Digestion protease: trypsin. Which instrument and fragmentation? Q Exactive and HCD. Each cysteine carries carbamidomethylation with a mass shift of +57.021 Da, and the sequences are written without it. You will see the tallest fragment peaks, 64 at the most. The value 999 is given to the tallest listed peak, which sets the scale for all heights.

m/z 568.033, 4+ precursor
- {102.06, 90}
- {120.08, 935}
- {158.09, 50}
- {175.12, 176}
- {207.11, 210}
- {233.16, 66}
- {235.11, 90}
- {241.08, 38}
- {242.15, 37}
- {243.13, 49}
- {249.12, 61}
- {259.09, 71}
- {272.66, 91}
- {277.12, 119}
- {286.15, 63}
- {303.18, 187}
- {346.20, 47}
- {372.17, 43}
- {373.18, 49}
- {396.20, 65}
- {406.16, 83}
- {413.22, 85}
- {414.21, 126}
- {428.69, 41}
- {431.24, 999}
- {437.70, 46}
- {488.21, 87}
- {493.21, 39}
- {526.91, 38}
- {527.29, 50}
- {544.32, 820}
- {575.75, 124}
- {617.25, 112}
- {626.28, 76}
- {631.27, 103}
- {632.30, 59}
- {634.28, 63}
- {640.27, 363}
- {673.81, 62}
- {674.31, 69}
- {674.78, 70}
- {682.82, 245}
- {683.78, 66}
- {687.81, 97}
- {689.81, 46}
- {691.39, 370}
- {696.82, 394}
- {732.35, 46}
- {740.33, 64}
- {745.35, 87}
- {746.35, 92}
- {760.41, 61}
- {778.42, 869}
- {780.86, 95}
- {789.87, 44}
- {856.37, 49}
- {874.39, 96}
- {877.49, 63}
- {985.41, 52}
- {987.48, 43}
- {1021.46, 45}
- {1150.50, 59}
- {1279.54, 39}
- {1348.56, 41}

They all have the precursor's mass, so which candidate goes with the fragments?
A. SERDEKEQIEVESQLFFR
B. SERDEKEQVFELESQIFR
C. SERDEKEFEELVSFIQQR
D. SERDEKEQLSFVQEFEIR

C: SERDEKEFEELVSFIQQR. b and y ions that find a matching peak: 8 for A, 8 for B, 25 for C and 8 for D.

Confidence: 99%
Identified fragments: y1 175.12, y2 303.18, y3 431.24, y4 544.32, y4(2+) 272.66, y5 691.39, y5(2+) 346.20, y6 778.42, y7 877.49, b3 373.18, b4 488.21, b5 617.25, b6 745.35, b6(3+) 249.12, b7 874.39, b7(2+) 437.70, b8 1021.46, b9 1150.50, b9(2+) 575.75, b10 1279.54, b10(2+) 640.27, b11(2+) 696.82, b12(2+) 746.35, b13(2+) 789.87, b13(3+) 526.91, y1-NH3 158.09, y2-NH3 286.15, y3-H2O 413.22, y3-NH3 414.21, y4-NH3 527.29, y6-H2O 760.41, b7-H2O 856.37, b7-H2O(2+) 428.69, b10-H2O(2+) 631.27, b11-H2O(2+) 687.81, b13-H2O(2+) 780.86, int(SF-CO) 207.11, int(SF) 235.11, int(EE-H2O) 241.08, int(IQ) 242.15, int(EL) 243.13, int(EE) 259.09, int(EF) 277.12, int(EEL) 372.17, int(EFE) 406.16, immonium E 102.06, immonium F 120.08